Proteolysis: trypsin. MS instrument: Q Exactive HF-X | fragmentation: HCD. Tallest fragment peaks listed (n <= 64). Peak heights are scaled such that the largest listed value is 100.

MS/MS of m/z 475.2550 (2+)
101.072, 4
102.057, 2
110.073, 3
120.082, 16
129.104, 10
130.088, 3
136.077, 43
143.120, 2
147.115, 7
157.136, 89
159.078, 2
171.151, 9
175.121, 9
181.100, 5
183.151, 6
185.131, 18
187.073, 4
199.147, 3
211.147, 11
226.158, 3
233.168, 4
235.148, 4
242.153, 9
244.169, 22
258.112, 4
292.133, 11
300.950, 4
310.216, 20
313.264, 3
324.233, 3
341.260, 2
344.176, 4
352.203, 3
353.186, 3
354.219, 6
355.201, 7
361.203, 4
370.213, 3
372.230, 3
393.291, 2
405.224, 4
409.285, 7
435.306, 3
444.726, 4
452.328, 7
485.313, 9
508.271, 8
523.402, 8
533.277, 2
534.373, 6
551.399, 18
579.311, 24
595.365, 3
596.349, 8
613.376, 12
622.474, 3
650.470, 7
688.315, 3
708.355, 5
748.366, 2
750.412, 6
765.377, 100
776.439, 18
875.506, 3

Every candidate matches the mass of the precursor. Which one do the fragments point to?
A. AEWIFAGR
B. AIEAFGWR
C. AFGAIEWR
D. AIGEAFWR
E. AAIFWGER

Candidate D. Matched b and y ions by option: 1 for A, 4 for B, 2 for C, 8 for D and 1 for E.

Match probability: 0.99
Explained peaks: 765.377 -> y6; 157.136 -> a2; 579.311 -> y4; 185.131 -> b2; 120.082 -> imm(F); 175.121 -> y1; 242.153 -> b3; 508.271 -> y3; 708.355 -> y5; 344.176 -> y2-NH3; 187.073 -> internal GE; 258.112 -> internal GEA; 361.203 -> y2; 353.186 -> b4-H2O; 102.057 -> imm(E); 159.078 -> internal GE-CO